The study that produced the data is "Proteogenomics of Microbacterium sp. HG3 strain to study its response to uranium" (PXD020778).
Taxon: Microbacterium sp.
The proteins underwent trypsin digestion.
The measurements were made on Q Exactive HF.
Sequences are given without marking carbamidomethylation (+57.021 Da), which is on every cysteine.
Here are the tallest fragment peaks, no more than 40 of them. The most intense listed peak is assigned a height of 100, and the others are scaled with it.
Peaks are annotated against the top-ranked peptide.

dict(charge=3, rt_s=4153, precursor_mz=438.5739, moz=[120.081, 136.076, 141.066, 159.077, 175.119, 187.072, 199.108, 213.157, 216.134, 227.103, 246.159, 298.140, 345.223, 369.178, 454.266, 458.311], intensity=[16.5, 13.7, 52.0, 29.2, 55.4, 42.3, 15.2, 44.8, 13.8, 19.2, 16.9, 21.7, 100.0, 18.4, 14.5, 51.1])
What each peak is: 159.077 a2; 175.119 y1; 187.072 b2; 199.108 internal-PE-CO; 227.103 internal-PE; 246.159 y2; 298.140 internal-PEA; 345.223 y3; 369.178 internal-PEAA; 458.311 y4
Proposed sequence: ADPEAALSTIVAR [90%]
PTMs: none
Monoisotopic mass: 1312.6987 Da
Matched intensity: 70%
Bonds covered: 5 of 12
Measured neutral mass: 1312.700 Da
Order not fixed by the main ion series: A1-D2, P3-T9